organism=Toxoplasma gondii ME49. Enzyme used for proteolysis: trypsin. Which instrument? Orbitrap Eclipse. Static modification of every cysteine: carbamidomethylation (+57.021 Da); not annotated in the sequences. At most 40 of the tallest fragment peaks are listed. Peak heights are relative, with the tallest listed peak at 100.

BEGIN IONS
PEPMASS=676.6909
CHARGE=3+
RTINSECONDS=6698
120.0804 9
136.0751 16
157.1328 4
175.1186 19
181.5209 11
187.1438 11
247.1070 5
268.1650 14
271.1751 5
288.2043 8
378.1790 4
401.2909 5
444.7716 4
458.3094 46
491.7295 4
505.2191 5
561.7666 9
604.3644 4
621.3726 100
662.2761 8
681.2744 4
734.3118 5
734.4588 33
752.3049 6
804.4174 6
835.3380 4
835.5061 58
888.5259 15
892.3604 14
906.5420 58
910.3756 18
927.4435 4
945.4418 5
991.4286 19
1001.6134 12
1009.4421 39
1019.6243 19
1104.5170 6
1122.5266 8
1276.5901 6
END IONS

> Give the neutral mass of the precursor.
With 1.00728 as the proton mass, (m/z − 1.00728) × 3 = 2027.051 Da.

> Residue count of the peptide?
Number of residues: 21.

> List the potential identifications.
GAGGYGM(ox)AATGVIATLYGLLR
Est. probability: 99%

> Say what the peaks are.
175.12: y_1, 288.20: y_2, 401.29: y_3, 458.31: y_4, 621.37: y_5, 734.46: y_6, 835.51: y_7, 906.54: y_8, 1019.62: y_9, 681.27: b_8, 752.30: b_9, 910.38: b_11, 1009.44: b_12, 1122.53: b_13, 271.18: y_2-NH3, 888.53: y_8-H2O, 444.77: y_8-H2O 2+, 1001.61: y_9-H2O, 835.34: b_10-H2O, 892.36: b_11-H2O, 945.44: b_12-CH4SO, 991.43: b_12-H2O, 1104.52: b_13-H2O, 1276.59: b_15-H2O, 136.08: imm(Y)

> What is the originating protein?
Transmembrane protein (TGME49_258870, S8F787), residues 851 to 871.

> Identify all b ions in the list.
b8, b9, b11, b12 and b13.

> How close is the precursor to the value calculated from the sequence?
The calculated m/z is 676.6909, so the error is -0.1 ppm.

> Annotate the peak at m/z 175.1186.
That peak, m/z 175.1186, is y_1: the last residue (R), charge 1+.